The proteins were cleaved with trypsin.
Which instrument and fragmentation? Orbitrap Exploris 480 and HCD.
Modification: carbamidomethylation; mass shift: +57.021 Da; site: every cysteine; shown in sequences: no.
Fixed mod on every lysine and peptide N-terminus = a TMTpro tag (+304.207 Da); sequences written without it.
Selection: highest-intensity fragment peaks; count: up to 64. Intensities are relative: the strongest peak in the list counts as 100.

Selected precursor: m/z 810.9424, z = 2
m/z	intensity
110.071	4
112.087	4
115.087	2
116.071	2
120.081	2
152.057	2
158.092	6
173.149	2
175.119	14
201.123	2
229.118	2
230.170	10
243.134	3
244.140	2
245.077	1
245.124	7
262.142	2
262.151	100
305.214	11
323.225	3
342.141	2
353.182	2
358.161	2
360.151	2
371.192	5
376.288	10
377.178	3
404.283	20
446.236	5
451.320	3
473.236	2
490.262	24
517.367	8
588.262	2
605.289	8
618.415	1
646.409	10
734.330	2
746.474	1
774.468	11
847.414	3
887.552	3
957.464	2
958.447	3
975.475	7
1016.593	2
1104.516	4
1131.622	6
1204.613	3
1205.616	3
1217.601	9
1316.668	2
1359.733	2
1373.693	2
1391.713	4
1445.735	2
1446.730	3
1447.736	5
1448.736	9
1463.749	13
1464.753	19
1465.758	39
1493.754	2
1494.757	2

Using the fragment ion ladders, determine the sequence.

The precursor at m/z 810.9424, charge 2+, has a neutral mass of 1619.870 Da.

y series, C-terminal end first, starting from the mass of water plus a proton (19.018):
y1 175.119: +156.101 = R
y2 262.151: +87.032 = S
y3 377.178: +115.027 = D
y4 490.262: +113.084 = L/I
y5 605.289: +115.027 = D
y6 734.330: +129.041 = E
y7 847.414: +113.084 = L/I
y8 975.475: +128.061 = Q
y9 1104.516: +129.041 = E
y10 1217.601: +113.085 = L/I
From the final y ion to the whole peptide (MH+): 403.28 = V with the terminal +304.21

b series read N-terminus first; origin at a proton (1.007):
b1 404.283: +403.276 = V with the terminal +304.21
b2 517.367: +113.084 = L/I
b3 646.409: +129.042 = E
b4 774.468: +128.059 = Q
b5 887.552: +113.084 = L/I
b6 1016.593: +129.041 = E
b7 1131.622: +115.029 = D
b9 1359.733: +228.111 = a mass that would fit D + L/I, or E + V, or M + P
From: last b ion; to: whole peptide (MH+ - H2O); difference: 243.13 = a mass that would fit R + S

Calculated mass 1619.869 Da; matched peptide VLEQLEDLDSR. The masses do not tell L from I, so that choice is not read from the ladders.

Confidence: 0.99
Peaks accounted for:
- 112.087: R-NH3 immonium
- 158.092: y1-NH3
- 175.119: y1
- 201.123: int(DL-CO)
- 229.118: int(DL)
- 243.134: int(LE)
- 244.140: y2-H2O
- 245.077: int(ED)
- 245.124: y2-NH3
- 262.151: y2
- 305.214: intact tag
- 353.182: int(LEQ-H2O)
- 358.161: int(LED)
- 360.151: y3-NH3
- 371.192: int(LEQ)
- 376.288: a1
- 377.178: y3
- 404.283: b1
- 473.236: y4-NH3
- 490.262: y4
- 517.367: b2
- 588.262: y5-NH3
- 605.289: y5
- 618.415: a3
- 646.409: b3
- 734.330: y6
- 746.474: a4
- 774.468: b4
- 847.414: y7
- 887.552: b5
- 957.464: y8-H2O
- 958.447: y8-NH3
- 975.475: y8
- 1016.593: b6
- 1104.516: y9
- 1131.622: b7
- 1217.601: y10
- 1359.733: b9